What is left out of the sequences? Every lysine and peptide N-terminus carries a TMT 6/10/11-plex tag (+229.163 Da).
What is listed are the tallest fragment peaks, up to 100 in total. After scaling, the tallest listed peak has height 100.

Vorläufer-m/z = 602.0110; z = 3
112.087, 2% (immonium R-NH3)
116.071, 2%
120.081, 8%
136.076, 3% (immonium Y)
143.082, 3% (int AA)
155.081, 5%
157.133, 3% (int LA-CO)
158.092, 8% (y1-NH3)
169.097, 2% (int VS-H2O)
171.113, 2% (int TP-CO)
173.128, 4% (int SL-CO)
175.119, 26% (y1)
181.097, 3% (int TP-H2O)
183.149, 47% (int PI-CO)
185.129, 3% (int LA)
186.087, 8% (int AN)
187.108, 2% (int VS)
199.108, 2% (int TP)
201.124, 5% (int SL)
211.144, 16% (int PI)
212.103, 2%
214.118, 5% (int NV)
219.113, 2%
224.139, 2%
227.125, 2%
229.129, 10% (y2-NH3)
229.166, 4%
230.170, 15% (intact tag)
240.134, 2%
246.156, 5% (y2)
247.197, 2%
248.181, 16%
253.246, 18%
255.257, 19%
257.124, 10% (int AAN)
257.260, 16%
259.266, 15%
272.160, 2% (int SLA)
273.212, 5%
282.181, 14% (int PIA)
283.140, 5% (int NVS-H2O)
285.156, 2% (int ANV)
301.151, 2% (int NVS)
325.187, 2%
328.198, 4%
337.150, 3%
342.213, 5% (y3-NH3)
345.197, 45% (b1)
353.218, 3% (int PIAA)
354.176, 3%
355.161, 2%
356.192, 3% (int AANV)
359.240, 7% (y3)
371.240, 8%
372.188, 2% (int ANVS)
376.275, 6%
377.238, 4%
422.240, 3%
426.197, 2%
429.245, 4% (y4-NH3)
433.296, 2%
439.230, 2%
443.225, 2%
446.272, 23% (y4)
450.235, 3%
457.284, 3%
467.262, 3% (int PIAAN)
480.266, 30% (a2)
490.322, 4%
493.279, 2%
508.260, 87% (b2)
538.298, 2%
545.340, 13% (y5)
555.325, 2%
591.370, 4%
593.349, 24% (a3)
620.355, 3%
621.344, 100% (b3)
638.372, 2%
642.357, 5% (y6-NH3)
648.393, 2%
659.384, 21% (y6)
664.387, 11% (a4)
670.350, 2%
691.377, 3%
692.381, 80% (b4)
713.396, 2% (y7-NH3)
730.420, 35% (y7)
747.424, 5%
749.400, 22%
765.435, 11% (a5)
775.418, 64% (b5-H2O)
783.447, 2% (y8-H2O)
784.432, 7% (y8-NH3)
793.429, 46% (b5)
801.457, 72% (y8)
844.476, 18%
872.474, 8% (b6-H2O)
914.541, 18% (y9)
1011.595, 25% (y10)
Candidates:
- DYLATPIAANVSLAR (firm, 99%)
Modified residues: only the fixed ones; Molecular formula: C78[13C]4H135N20[15N]O24; Calculated mass: 1803.0093 Da; Error: +1.0 ppm; Matched intensity: 80%; Bonds covered: 14 of 14; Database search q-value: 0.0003; Protein match: Ferritin (KIW84_076769, A0A9D4W0Q4); Taxon: Pisum sativum; Neutral mass: 1803.011 Da

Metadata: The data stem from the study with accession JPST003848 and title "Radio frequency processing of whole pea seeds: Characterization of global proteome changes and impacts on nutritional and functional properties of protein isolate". In terms of species, the sample is from Lathyrus oleraceus subsp. oleraceus. Conditions of this sample: material: seed protein isolate. Cleavage enzyme: trypsin. The peptides were measured on Q Exactive.